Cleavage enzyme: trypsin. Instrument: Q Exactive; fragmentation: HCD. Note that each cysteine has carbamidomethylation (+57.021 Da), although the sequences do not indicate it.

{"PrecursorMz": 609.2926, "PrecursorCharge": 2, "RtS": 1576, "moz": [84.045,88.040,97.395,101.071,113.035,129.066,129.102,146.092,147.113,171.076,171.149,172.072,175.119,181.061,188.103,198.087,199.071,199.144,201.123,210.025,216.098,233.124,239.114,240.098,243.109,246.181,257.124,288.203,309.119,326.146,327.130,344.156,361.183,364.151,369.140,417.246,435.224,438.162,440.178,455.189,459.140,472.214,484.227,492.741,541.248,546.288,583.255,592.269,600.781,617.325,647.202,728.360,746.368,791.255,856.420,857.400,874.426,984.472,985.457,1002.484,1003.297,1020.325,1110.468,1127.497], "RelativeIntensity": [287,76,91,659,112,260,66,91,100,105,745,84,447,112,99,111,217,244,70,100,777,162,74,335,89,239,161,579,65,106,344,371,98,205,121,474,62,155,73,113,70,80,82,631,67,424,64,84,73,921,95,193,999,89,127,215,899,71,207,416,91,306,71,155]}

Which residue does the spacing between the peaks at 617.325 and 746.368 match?
Gap: 129.043 | Match: glutamate (E) | Residue mass: 129.043

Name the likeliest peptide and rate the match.
TNQQEAEELR
Est. probability: 0.99

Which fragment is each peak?
m/z 84.045: immonium E-H2O
m/z 101.071: immonium Q
m/z 175.119: y1
m/z 188.103: a2
m/z 198.087: b2-H2O
m/z 199.071: b2-NH3
m/z 216.098: b2
m/z 243.109: internal NQ
m/z 257.124: internal QQ
m/z 288.203: y2
m/z 326.146: b3-H2O
m/z 327.130: b3-NH3
m/z 344.156: b3
m/z 417.246: y3
m/z 455.189: b4-NH3
m/z 472.214: b4
m/z 492.741: y8-H2O++
m/z 546.288: y4
m/z 600.781: parent-NH3++
m/z 617.325: y5
m/z 728.360: y6-H2O
m/z 746.368: y6
m/z 856.420: y7-H2O
m/z 857.400: y7-NH3
m/z 874.426: y7
m/z 984.472: y8-H2O
m/z 985.457: y8-NH3
m/z 1002.484: y8

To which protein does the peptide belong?
Glycosyltransferase (PLOB_00009608, A0ABN8QT91), residues 357 to 366.

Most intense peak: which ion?
The m/z 746.368 peak is y6, meaning the last 6 residues (EAEELR), charge 1+.

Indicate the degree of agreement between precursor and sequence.
Against the calculated m/z of 609.2915, the error is +1.8 ppm.

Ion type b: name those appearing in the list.
b2, b3 and b4.